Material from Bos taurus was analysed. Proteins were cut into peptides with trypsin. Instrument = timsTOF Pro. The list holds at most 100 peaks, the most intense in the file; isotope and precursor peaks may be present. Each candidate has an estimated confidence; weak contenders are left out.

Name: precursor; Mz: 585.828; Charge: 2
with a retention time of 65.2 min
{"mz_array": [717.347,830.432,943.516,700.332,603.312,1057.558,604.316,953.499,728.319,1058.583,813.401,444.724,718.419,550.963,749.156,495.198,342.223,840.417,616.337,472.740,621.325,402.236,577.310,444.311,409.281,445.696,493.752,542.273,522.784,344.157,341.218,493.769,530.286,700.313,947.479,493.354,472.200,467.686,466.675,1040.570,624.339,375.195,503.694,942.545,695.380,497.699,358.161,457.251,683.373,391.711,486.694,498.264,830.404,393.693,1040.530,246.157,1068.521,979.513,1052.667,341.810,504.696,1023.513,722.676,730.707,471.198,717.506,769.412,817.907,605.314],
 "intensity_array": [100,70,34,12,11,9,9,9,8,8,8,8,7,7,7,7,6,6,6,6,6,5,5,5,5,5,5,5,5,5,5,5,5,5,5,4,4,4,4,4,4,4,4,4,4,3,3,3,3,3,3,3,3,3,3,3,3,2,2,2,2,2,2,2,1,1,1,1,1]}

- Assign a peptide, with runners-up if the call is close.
  INLLNDLEAR
Match confidence: firm

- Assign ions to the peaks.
  717.347 (y6), 830.432 (y7), 943.516 (y8), 700.332 (y6-NH3), 603.312 (y5), 1057.558 (y9), 813.401 (y7-NH3), 577.310 (precursor-NH3++), 341.218 (b3), 472.200 (int NDLE), 375.195 (y3), 358.161 (int DLE), 683.373 (b6), 1040.530 (y9-NH3), 246.157 (y2), 979.513 (b9-NH3)

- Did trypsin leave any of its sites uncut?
  The peptide contains none.